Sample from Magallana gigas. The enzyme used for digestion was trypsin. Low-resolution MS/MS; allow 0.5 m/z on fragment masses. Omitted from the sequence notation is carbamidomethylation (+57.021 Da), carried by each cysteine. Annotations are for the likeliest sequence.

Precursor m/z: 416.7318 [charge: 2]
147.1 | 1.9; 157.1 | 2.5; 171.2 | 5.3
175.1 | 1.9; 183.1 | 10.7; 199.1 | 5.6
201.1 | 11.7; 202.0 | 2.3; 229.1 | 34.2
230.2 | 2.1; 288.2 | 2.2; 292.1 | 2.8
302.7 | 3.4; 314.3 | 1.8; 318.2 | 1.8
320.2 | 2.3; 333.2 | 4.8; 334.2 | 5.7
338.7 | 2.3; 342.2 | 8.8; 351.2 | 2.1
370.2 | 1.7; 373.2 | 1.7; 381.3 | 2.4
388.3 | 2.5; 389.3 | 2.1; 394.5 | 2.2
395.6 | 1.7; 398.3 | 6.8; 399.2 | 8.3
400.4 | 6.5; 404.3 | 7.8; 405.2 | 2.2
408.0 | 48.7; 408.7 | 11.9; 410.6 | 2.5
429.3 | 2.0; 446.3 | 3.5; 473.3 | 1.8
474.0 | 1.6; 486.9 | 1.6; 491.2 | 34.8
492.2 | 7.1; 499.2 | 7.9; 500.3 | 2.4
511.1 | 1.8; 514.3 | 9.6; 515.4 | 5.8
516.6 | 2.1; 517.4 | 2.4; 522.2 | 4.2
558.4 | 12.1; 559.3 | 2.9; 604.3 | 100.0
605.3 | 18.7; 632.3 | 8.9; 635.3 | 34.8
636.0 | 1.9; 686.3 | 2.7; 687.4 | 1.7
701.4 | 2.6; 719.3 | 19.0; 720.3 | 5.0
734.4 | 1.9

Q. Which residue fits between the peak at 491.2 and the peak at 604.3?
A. The two peaks differ by 113.1; this matches leucine or isoleucine (L/I), residue mass 113.1.

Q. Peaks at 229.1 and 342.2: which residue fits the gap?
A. Difference 113.1, in line with leucine or isoleucine (L/I) (residue mass 113.1).

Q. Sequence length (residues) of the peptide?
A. Length: 7 residues.

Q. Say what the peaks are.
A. 147.1 (y1 +K); 333.2 (y2 +W); 404.3 (y3 +A); 491.2 (y4 +S); 604.3 (y5 +I); 302.7 (y5++); 719.3 (y6 +D); 229.1 (b2 +LD); 342.2 (b3 +I); 500.3 (b5 +SA); 686.3 (b6 +W); 701.4 (y6-H2O); 201.1 (a2); 408.0 (parent-H2O++); 405.2 (y3 iso1); 492.2 (y4 iso1); 605.3 (y5 iso1); 720.3 (y6 iso1)

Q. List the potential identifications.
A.
  LDISAWK	secure

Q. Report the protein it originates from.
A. Acetyl-coenzyme A transporter 1 (A0A8W8KEW6), residues 540 to 546 (not unique: other genes encoding it, 2).

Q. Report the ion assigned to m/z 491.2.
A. The peak at m/z 491.2 is y4: the last 4 residues (SAWK), charge 1+.

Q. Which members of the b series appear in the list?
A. b2, b3, b5 and b6.